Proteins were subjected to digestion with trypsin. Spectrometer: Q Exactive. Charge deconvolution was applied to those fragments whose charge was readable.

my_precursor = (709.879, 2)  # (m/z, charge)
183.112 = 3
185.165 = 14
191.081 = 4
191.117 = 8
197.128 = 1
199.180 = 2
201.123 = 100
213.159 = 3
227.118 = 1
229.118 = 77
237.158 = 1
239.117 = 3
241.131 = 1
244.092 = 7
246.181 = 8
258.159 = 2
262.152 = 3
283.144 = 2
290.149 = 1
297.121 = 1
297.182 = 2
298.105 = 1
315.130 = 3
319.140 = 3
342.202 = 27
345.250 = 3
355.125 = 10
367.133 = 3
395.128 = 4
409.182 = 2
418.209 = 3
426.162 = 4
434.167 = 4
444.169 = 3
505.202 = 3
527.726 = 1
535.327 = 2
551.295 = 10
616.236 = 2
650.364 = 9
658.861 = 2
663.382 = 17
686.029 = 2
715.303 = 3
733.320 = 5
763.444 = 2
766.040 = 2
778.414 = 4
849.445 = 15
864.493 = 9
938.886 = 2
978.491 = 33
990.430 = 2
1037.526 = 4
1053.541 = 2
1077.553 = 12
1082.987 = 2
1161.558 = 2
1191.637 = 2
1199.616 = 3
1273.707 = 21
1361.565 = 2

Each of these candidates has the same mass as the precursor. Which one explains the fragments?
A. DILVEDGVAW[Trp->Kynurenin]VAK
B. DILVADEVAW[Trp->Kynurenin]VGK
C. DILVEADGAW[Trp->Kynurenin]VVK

Option: C; peptide: DILVEADGAW[Trp->Kynurenin]VVK. Count of matched b and y ions: 5 for A, 5 for B and 10 for C.

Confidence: high, 90%
Explained peaks: 246.181 -> y2 | 345.250 -> y3 | 535.327 -> y4 | 663.382 -> y6 | 778.414 -> y7 | 849.445 -> y8 | 978.491 -> y9 | 1077.553 -> y10 | 229.118 -> b2 | 342.202 -> b3 | 201.123 -> a2 | 185.165 -> int. LV-28 | 213.159 -> int. LV | 244.092 -> int. ADG | 290.149 -> int. W[Trp->Kynurenin]V | 315.130 -> int. ADGA | 319.140 -> int. GAW[Trp->Kynurenin] | 418.209 -> int. GAW[Trp->Kynurenin]V | 434.167 -> int. DGAW[Trp->Kynurenin]